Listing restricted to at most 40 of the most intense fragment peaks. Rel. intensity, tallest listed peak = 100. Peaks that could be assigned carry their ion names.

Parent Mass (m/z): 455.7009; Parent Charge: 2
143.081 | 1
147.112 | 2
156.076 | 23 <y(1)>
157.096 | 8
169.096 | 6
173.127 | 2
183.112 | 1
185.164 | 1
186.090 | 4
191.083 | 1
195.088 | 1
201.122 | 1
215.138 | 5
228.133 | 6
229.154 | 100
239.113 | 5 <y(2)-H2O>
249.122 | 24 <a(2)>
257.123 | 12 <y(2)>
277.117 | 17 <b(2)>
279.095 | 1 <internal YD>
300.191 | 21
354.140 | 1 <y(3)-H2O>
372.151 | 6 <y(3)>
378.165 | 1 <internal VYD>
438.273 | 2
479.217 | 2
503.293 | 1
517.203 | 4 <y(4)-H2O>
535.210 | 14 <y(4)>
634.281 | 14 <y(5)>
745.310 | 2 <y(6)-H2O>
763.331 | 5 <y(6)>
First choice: FEVYDTH
Reliability: 0.99
Elemental formula: C42H55N9O14; Calculated monoisotopic mass: 909.3868 Da; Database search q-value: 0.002; Protein: Copine-7 (CPNE7, Q9UBL6); Taxon: Homo sapiens; Observed mass: 909.387 Da; Cleavage: one end was not made by the enzyme; Order not fixed by the main ion series: none

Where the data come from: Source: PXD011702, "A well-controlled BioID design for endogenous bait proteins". Sample species: Homo sapiens. Experimental condition: strain: HCT116; material: cells; treatment: doxorubicin and biotin; dose: doxorubicin 1 µM; biotin 50 µM; time: 24 h; medium: McCoy's 5A with dialyzed FBS; extract: streptavidin enrichment of biotinylated proteins. Enzyme: trypsin. Mass spectrometer used: Q Exactive. Fragment peaks have been charge-reduced to 1+ wherever their charge could be determined.